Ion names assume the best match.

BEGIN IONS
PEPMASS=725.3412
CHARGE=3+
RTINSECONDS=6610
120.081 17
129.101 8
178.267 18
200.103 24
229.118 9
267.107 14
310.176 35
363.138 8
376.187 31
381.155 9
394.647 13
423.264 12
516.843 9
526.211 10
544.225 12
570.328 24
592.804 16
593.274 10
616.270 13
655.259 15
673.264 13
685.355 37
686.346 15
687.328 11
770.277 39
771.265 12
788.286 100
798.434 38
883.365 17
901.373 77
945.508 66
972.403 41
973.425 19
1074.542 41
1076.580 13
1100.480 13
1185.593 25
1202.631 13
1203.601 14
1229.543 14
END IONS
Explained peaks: 310.176 (y2+), 423.264 (y3+), 570.328 (y4+), 685.355 (y5+), 798.434 (y6+), 945.508 (y7+), 1074.542 (y8+), 1202.631 (y9+), 267.107 (b2+), 381.155 (b3+), 544.225 (b4+), 673.264 (b5+), 788.286 (b6+), 394.647 (b6++), 901.373 (b7+), 972.403 (b8+), 1100.480 (b9+), 129.101 (y1-H2O+), 1185.593 (y9-NH3+), 592.804 (y9-H2O++), 363.138 (b3-H2O+), 526.211 (b4-H2O+), 655.259 (b5-H2O+), 770.277 (b6-H2O+), 771.265 (b6-NH3+), 883.365 (b7-H2O+), 200.103 (internal AQ), 229.118 (internal DI), 376.187 (internal FID), 120.081 (imm(F))
Rank 1: EHNYEDIAQEFIDFIYK
Reliability: 99%
Chemical formula: C101H140N22O32
Calculated mass: 2173.0004 Da
Error: +0.6 ppm
Matched intensity: 85%
Backbone bonds with an ion: 14 of 16
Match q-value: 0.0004
Observed mass: 2173.002 Da
Termini: one end was not made by the enzyme
Stretches of unproven order: E1-H2, Y16-K17

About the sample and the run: Experimental condition: organism: Saccharomyces cerevisiae. Proteolysis: trypsin. The fragmentation method was HCD.